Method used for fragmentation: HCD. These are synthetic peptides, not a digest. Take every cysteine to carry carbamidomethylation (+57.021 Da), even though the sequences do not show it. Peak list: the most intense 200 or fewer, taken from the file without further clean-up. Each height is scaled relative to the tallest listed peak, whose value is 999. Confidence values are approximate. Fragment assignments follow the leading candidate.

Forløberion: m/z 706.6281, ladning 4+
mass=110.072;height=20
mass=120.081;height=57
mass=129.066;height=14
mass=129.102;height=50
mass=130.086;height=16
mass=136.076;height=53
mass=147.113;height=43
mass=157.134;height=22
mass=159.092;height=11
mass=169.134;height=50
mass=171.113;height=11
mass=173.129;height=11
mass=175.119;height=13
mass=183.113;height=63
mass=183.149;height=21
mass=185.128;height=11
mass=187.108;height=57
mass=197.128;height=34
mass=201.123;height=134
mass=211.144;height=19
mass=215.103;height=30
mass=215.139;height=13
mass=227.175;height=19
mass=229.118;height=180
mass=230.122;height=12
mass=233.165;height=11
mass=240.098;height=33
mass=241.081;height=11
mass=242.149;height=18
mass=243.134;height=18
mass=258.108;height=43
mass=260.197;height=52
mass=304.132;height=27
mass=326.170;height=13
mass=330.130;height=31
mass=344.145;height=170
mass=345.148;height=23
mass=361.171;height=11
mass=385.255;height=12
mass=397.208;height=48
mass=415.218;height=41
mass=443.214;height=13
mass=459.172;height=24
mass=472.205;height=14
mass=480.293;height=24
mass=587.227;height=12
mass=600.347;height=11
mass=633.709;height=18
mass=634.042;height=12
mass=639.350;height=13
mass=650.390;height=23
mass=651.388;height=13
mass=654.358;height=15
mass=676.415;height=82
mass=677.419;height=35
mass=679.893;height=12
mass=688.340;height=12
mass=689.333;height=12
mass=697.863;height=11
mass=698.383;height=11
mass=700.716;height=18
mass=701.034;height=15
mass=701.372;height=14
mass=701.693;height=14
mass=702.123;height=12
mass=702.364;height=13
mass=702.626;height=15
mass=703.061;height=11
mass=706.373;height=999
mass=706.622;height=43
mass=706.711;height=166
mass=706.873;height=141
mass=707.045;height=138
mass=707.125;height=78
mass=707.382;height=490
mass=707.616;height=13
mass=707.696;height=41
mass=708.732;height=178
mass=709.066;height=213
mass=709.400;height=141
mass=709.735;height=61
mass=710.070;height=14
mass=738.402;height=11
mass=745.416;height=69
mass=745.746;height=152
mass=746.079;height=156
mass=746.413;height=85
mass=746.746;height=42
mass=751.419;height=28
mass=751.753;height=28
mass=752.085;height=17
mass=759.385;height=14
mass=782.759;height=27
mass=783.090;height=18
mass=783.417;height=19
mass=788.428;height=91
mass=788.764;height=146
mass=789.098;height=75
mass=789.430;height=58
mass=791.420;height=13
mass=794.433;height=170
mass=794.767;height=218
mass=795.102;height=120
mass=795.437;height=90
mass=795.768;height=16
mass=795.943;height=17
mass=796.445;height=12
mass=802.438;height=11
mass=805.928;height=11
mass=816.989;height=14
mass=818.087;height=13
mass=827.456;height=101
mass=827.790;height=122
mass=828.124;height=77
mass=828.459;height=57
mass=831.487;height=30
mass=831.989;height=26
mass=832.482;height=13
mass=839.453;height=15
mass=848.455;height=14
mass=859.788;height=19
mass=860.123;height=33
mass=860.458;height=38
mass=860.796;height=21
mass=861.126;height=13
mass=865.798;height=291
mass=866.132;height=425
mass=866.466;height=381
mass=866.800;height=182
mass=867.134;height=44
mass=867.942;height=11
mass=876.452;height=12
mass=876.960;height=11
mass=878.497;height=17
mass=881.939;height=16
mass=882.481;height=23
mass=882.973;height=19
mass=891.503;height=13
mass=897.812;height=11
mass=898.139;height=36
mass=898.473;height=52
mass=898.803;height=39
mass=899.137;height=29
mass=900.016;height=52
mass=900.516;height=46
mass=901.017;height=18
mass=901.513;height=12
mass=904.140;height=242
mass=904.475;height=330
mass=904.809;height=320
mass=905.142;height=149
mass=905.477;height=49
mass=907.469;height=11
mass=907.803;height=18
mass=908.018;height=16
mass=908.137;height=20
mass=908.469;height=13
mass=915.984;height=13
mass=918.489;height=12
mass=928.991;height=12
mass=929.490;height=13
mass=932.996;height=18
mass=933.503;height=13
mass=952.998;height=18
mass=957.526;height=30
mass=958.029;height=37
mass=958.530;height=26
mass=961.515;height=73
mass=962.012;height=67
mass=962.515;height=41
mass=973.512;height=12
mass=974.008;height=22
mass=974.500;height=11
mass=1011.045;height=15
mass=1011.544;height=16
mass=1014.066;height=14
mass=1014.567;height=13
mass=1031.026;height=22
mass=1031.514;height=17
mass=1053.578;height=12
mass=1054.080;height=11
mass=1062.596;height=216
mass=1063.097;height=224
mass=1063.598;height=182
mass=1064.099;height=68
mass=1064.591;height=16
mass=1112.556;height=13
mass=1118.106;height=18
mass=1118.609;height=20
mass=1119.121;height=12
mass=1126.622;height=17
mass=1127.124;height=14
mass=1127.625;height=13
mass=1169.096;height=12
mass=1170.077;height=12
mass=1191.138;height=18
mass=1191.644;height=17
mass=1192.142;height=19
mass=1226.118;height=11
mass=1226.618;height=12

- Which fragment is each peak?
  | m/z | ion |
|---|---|
| 147.113 | y1 |
| 260.197 | y2 |
| 650.390 | y5 |
| 878.497 | y7 |
| 831.487 | y14²⁺ |
| 900.016 | y15²⁺ |
| 600.347 | y15³⁺ |
| 957.526 | y16²⁺ |
| 1014.066 | y17²⁺ |
| 1062.596 | y18²⁺ |
| 708.732 | y18³⁺ |
| 1126.622 | y19²⁺ |
| 751.419 | y19³⁺ |
| 1191.138 | y20²⁺ |
| 794.433 | y20³⁺ |
| 827.456 | y21³⁺ |
| 865.798 | y22³⁺ |
| 904.140 | y23³⁺ |
| 229.118 | b2 |
| 344.145 | b3 |
| 443.214 | b4 |
| 973.512 | b17²⁺ |
| 1226.118 | b21²⁺ |
| 129.102 | y1-H2O |
| 130.086 | y1-NH3 |
| 891.503 | y15-NH3²⁺ |
| 1118.106 | y19-NH3²⁺ |
| 201.123 | a2 |
| 415.218 | a4 |
| 702.123 | precursor-H2O⁴⁺ |
| 183.149 | PL-CO internal |
| 187.108 | DV-CO internal |
| 211.144 | PL internal |
| 215.103 | DV internal |
| 227.175 | IL internal |
| 240.098 | EQ-H2O internal |
| 242.149 | QL internal |
| 258.108 | EQ internal |
| 326.170 | PLD internal |
| 330.130 | DDV internal |
| 459.172 | DDVE internal |
| 472.205 | DVEQ internal |
| 110.072 | H immonium |
| 136.076 | Y immonium |
| 230.122 | b2 M+1 |
| 345.148 | b3 M+1 |
| 651.388 | y5 M+1 |
| 709.066 | y18³⁺ M+1 |
| 709.400 | y18³⁺ M+2 |
| 709.735 | y18³⁺ M+3 |
| 751.753 | y19³⁺ M+1 |
| 752.085 | y19³⁺ M+2 |
| 794.767 | y20³⁺ M+1 |
| 795.102 | y20³⁺ M+2 |
| 795.437 | y20³⁺ M+3 |
| 827.790 | y21³⁺ M+1 |
| 828.124 | y21³⁺ M+2 |
| 828.459 | y21³⁺ M+3 |
| 831.989 | y14²⁺ M+1 |
| 866.132 | y22³⁺ M+1 |
| 866.466 | y22³⁺ M+2 |
| 866.800 | y22³⁺ M+3 |
| 900.516 | y15²⁺ M+1 |
| 901.017 | y15²⁺ M+2 |
| 901.513 | y15²⁺ M+3 |
| 904.475 | y23³⁺ M+1 |
| 904.809 | y23³⁺ M+2 |
| 905.142 | y23³⁺ M+3 |
| 958.029 | y16²⁺ M+1 |
| 958.530 | y16²⁺ M+2 |
| 974.008 | b17²⁺ M+1 |
| 1014.567 | y17²⁺ M+1 |
| 1063.097 | y18²⁺ M+1 |
| 1063.598 | y18²⁺ M+2 |
| 1064.099 | y18²⁺ M+3 |
| 1118.609 | y19-NH3²⁺ M+1 |
| 1127.124 | y19²⁺ M+1 |
| 1127.625 | y19²⁺ M+2 |
| 1191.644 | y20²⁺ M+1 |
| 1192.142 | y20²⁺ M+2 |
| 1226.618 | b21²⁺ M+1 |

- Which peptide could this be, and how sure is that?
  {"LDDVEQPLDHSSLRQLVLDNYILK": "99%"}

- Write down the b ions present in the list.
  b2, b3, b4, b17 and b21.

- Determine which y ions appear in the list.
  y1, y2, y5, y7, y14, y15, y16, y17, y18, y19, y20, y21, y22 and y23.

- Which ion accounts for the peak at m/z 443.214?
  m/z 443.214 is b4: the first 4 residues (LDDV), charge 1+.

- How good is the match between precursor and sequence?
  Since the calculated m/z is 706.6276, the error works out to +0.7 ppm.